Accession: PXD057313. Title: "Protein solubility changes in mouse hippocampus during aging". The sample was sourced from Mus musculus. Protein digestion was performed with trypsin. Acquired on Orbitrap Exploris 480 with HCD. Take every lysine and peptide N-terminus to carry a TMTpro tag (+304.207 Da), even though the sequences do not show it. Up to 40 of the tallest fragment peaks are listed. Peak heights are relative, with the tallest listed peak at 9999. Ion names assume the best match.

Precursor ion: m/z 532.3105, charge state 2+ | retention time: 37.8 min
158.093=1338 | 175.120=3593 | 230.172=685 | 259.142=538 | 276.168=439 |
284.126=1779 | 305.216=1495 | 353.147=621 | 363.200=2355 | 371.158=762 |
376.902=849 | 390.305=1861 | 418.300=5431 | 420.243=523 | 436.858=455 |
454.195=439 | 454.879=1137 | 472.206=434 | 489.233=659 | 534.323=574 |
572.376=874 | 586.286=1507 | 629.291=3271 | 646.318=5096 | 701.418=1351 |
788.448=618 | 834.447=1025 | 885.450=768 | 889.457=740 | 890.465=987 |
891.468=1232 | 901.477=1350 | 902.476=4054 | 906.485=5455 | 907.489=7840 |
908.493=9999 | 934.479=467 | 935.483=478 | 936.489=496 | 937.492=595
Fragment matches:
| m/z | ion |
|---|---|
| 175.12 | y1 |
| 276.17 | y2 |
| 363.20 | y3 |
| 646.32 | y6 |
| 418.30 | b1 |
| 572.38 | b3 |
| 701.42 | b4 |
| 788.45 | b5 |
| 158.09 | y1-NH3 |
| 259.14 | y2-NH3 |
| 629.29 | y6-NH3 |
| 390.31 | a1 |
| 284.13 | internal-PGE |
| 371.16 | internal-PGES |
| 472.21 | internal-PGEST |
| 305.22 | whole tag |
Hits: {"LPGESTR": "secure, 99%"}
Theoretical neutral mass: 1062.5994 Da
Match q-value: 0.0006
Precursor neutral mass: 1062.606 Da